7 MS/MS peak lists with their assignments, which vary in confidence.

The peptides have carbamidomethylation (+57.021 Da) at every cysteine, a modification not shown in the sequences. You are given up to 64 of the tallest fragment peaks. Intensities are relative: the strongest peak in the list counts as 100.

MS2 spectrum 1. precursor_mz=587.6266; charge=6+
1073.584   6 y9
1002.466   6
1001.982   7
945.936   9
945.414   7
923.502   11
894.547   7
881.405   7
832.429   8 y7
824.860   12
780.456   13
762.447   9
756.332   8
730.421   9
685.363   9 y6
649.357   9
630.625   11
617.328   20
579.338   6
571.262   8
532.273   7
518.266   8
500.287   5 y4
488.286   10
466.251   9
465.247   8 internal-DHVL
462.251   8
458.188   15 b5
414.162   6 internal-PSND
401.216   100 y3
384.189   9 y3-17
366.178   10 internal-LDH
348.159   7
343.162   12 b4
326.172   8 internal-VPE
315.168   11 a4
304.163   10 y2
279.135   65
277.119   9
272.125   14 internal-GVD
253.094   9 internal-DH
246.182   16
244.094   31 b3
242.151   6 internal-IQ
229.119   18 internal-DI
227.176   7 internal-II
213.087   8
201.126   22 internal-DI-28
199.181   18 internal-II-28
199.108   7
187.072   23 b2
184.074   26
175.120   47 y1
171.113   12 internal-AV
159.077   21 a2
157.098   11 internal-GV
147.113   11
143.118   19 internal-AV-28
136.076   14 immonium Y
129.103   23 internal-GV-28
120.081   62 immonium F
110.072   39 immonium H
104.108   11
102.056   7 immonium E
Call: DAGVDIIPSNDFAHYDHVLDHIQLFNAVPER via the M+3 peak, probability 0.80; alternatively DAGVDIIPSN[Deamidated]DFAHYDHVLDHIQLFNAVPER via the M+2 peak, probability 0.10
Deamidation and a 13C precursor both add about 1 Da.

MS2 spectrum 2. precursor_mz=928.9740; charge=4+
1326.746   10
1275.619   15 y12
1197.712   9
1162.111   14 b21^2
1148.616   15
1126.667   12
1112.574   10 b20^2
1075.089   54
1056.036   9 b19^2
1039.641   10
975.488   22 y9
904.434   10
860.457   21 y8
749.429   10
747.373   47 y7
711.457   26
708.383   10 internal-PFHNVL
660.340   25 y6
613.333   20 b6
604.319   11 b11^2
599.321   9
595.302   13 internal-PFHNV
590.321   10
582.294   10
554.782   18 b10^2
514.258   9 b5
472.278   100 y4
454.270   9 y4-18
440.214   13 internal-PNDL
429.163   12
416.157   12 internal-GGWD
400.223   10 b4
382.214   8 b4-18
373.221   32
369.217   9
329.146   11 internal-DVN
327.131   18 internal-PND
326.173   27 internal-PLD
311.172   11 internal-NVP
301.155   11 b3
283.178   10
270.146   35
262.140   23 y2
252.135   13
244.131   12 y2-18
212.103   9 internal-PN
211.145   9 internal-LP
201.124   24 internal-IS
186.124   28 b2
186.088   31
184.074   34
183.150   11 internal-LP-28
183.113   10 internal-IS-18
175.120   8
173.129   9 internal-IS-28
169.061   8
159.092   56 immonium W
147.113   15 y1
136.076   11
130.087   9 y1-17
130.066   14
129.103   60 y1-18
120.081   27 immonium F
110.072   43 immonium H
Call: GKDVNVPFHNVLPMVHPNDLVIGGWDISGMPLDK via the M+2 peak, probability 0.99
Share of listed intensity explained: 67%

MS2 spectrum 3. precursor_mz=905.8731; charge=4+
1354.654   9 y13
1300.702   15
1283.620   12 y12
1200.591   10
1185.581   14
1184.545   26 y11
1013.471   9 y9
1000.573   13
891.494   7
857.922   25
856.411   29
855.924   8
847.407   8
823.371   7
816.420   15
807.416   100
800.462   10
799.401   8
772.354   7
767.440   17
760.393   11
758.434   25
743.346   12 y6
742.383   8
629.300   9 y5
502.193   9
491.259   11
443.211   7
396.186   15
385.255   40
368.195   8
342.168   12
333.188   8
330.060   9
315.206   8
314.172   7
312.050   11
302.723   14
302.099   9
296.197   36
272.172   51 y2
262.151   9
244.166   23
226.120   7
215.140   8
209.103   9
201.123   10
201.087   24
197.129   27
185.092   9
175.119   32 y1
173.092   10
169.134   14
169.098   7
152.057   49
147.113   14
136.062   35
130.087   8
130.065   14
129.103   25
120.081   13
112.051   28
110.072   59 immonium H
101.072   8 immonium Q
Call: ADIT[Phospho]DQHEQTS[Phospho]PTELDDAHAVGNGNVNNNEPR via the M+2 peak, probability 0.35; alternatively ADITDQHEQT[Phospho]S[Phospho]PTELDDAHAVGNGNVNNNEPR via the M+2 peak, probability 0.20; alternatively ADITDQHEQTS[Phospho]PT[Phospho]ELDDAHAVGNGNVNNNEPR via the M+2 peak, probability 0.15; alternatively ADIT[Phospho]DQHEQT[Phospho]SPTELDDAHAVGNGNVNNNEPR via the M+2 peak, probability 0.05; alternatively something else, probability 0.25
The peaks do not settle the modification site.

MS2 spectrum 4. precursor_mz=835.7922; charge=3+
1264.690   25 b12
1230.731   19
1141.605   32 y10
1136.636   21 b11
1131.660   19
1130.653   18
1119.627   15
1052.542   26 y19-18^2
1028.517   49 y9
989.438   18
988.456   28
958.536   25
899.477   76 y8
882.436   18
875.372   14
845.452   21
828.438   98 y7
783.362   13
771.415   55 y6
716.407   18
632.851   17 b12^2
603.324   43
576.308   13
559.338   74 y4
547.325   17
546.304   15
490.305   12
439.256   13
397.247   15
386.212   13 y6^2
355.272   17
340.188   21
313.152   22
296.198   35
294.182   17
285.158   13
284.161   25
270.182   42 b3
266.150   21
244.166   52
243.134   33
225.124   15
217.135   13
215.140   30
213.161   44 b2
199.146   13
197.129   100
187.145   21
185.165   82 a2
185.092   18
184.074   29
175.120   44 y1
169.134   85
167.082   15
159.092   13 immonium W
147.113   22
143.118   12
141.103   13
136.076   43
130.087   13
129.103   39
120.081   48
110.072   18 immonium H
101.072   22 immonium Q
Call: VIGLVTSHTVEQVLEAGPDWVVR via the M+1 peak, probability 0.99
Share of listed intensity explained: 40%

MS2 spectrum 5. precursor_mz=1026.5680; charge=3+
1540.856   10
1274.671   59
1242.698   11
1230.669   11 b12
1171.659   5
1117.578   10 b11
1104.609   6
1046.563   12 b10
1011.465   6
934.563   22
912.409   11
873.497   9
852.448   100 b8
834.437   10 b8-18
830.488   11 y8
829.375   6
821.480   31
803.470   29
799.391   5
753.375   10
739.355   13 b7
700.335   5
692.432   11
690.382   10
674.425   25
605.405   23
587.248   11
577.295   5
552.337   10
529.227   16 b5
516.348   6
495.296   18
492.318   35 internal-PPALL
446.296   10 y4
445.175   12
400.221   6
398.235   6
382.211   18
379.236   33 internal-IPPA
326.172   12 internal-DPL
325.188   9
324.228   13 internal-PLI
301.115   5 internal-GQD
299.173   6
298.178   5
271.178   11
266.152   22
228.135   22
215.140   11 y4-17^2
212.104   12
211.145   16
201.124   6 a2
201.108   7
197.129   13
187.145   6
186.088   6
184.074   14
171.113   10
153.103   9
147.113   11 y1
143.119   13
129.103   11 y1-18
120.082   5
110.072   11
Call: VEGQDPLIPPALLISEIPM[Oxidation]TDAALETVVK via the M+2 peak, probability 0.90
Share of listed intensity explained: 36%

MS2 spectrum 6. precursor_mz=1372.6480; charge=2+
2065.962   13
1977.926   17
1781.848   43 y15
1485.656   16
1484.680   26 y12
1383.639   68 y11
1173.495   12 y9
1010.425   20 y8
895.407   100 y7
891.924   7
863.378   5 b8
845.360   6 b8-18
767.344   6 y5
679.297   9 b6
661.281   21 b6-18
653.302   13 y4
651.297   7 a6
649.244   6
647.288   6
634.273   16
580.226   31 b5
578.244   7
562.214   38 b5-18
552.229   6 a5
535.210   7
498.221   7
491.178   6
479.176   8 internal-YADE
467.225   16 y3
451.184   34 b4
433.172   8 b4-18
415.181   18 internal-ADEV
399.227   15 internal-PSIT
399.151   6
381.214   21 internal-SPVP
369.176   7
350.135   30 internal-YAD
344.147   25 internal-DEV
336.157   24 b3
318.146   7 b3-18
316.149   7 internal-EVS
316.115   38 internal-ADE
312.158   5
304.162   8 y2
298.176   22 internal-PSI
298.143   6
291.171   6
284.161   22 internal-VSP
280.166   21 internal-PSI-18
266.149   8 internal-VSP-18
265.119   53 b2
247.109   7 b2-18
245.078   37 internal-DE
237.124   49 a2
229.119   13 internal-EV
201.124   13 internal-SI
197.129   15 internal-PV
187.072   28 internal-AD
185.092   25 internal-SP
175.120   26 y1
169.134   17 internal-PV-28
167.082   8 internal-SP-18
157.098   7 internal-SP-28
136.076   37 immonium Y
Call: TYADEVSPVPSITPLYDGANWYER via the M+1 peak, probability 0.99
Share of listed intensity explained: 89%

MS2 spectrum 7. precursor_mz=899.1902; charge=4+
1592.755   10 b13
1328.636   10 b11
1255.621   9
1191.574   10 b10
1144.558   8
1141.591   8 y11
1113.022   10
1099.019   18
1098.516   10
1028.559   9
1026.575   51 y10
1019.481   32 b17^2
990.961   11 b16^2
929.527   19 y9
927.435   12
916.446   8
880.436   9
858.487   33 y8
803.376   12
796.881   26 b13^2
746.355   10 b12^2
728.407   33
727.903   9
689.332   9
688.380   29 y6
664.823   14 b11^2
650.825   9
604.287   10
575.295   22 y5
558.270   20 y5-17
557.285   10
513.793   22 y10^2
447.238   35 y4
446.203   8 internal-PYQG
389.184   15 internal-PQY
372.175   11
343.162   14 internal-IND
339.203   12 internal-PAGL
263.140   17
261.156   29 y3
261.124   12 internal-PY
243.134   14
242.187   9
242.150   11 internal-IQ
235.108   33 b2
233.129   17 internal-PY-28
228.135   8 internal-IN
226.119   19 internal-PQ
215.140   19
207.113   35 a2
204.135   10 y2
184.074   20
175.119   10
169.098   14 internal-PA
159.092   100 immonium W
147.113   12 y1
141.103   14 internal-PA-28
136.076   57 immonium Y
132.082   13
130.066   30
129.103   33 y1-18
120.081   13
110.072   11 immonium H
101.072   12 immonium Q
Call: YAVDPTRPQYHYTPYQGWINDPAGLIQWGGK via the M+2 peak, probability 0.75; alternatively YAVDPTRPQYHYTPYQGWIN[Deamidated]DPAGLIQWGGK via the M+1 peak, probability 0.25
Deamidation and a 13C precursor both add about 1 Da.

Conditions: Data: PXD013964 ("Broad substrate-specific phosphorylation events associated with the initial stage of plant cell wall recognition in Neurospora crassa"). Taxonomy: Neurospora crassa. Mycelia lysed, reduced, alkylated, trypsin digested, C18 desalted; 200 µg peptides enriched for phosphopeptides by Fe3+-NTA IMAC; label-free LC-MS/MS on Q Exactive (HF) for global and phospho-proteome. Digestion: trypsin.